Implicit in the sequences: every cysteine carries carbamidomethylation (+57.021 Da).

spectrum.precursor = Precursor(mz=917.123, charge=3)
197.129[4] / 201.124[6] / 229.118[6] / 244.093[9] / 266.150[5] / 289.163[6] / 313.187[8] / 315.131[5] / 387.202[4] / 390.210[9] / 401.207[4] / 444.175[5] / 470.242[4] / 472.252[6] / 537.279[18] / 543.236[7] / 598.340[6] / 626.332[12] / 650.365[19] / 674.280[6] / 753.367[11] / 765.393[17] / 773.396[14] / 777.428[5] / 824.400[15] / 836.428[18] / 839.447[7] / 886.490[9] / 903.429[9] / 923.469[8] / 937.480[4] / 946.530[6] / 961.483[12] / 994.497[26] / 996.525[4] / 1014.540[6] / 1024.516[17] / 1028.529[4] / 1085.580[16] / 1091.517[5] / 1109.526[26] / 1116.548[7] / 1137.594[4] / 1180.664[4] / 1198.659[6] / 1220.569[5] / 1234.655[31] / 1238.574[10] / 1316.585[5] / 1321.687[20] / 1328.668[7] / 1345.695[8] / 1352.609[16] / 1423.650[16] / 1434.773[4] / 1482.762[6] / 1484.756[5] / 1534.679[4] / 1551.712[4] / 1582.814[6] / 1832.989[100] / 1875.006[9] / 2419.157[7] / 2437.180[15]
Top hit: LAQPPAGFGVFLQANEDGTADIFTGGR
Confidence: very high
Modifications: none; Calculated monoisotopic mass: 2748.3507 Da; Explained intensity: 43%; Bond coverage: 16 of 26; Source protein: AAA ATPase forming ring-shaped complexes (arc, A0ABY3ZAC1); Protein positions: 91-117; Measured neutral mass: 2748.347 Da
What each peak is:
201.124 internal-DI-28
229.118 internal-DI
244.093 internal-NE
266.150 internal-PPA
289.163 y(3)
313.187 b(3)
315.131 internal-ANE
390.210 y(4)
401.207 internal-TADI
470.242 internal-PPAGF
537.279 y(5)
650.365 y(6)
765.393 y(7)
836.428 y(8)
839.447 b(9)
937.480 y(9)
994.497 y(10)
1085.580 b(11)
1091.517 y(11)-18
1109.526 y(11)
1180.664 b(12)-18
1198.659 b(12)
1238.574 y(12)
1352.609 y(13)
1423.650 y(14)
1534.679 y(15)-17
1551.712 y(15)
2419.157 y(24)-18
2437.180 y(24)

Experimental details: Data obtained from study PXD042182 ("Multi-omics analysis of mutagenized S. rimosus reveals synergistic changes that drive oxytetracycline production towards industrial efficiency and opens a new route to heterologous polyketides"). Sample source (organism): Streptomyces rimosus subsp. rimosus. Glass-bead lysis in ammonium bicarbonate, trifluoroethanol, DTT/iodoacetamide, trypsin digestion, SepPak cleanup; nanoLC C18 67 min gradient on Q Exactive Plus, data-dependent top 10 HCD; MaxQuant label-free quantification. The sample: material: cells. Digestion of the proteins employed trypsin. The peak lists were processed by MaxQuant, which moves fragments of known charge to their 1+ m/z.